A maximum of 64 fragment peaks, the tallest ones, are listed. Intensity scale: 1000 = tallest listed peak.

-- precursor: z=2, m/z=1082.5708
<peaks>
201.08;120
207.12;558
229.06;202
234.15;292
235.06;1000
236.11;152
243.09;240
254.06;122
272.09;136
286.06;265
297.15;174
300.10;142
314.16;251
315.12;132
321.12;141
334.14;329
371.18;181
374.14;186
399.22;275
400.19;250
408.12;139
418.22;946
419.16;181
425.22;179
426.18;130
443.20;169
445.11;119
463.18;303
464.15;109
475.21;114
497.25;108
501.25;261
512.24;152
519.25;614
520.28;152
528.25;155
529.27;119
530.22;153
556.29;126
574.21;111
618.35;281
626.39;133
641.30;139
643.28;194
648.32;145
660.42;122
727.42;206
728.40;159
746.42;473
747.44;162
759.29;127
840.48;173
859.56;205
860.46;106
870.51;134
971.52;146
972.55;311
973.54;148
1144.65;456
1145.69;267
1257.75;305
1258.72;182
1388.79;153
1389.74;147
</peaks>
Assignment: AYVEANQMLGDLIKVTPSSK
ID confidence: 99%
Runners-up: none in contention
Modifications: none; Calculated monoisotopic mass: 2163.1246 Da; From protein: Pyruvate carboxylase, mitochondrial (PC, P11498)
Fragment assignments:
- a2, 207.12
- y2, 234.15
- b2, 235.06
- y3, 321.12
- b3, 334.14
- y4, 418.22
- y4 isotope, 419.16
- b4-H2O, 445.11
- b4, 463.18
- b4 isotope, 464.15
- y5-H2O, 501.25
- y5, 519.25
- y5 isotope, 520.28
- y6, 618.35
- b6, 648.32
- y7, 746.42
- y7 isotope, 747.44
- b7-NH3, 759.29
- y8, 859.56
- y8 isotope, 860.46
- y9, 972.55
- y9 isotope, 973.54
- y11, 1144.65
- y11 isotope, 1145.69
- y12, 1257.75
- y12 isotope, 1258.72
- y13, 1388.79
- y13 isotope, 1389.74

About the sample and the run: The specimen is from Homo sapiens. Recorded for this sample: strain: HEK293A; material: cells; genotype: co-transfected NTD-RRP1B and CTD-PP1g split TurboID; treatment: biotin labeling; time: 4 h biotin labeling; extract: streptavidin affinity purification, on-bead digestion. Enzyme: trypsin. Data were collected with HCD fragmentation on LTQ Orbitrap. Fragments were measured at unit resolution, so match them within 0.5 m/z.